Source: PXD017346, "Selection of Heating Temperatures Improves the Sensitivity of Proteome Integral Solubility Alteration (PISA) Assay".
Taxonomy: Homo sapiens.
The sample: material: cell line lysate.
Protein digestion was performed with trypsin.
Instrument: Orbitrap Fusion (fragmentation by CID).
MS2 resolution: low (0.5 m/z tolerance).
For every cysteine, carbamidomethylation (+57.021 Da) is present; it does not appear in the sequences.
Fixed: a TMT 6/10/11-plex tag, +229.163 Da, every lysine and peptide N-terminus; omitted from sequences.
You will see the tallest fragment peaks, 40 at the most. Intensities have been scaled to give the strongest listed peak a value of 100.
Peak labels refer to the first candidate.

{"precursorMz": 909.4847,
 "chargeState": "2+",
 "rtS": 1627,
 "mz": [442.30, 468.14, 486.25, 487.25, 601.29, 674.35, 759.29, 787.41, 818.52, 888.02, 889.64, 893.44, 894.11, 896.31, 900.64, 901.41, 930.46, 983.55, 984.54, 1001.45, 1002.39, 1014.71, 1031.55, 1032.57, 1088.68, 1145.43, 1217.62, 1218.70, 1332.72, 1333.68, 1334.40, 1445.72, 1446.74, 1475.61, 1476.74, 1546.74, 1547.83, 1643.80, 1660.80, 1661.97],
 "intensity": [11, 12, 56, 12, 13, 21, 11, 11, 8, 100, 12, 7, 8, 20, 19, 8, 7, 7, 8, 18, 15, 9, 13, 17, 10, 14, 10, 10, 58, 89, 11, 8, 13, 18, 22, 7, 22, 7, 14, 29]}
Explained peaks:
mz,ion
486.25,y4
601.29,y5
930.46,y8
1031.55,y9
1475.61,y13
674.35,b4
787.41,b5
1001.45,b7
1088.68,b8
1217.62,b9
1332.72,b10
1445.72,b11
1546.74,b12
1643.80,b13
468.14,y4-H2O
983.55,b7-H2O
984.54,b7-NH3
759.29,a5
900.64,precursor-H2O 2+
487.25,y4 isotope
1002.39,b7 isotope
1218.70,b9 isotope
Potential peptides:
1. LGCNITISEDITPR [high]
Mods: only the fixed ones | Matched intensity: 46% | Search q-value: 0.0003 | Residues whose order the peaks leave open: G2-N4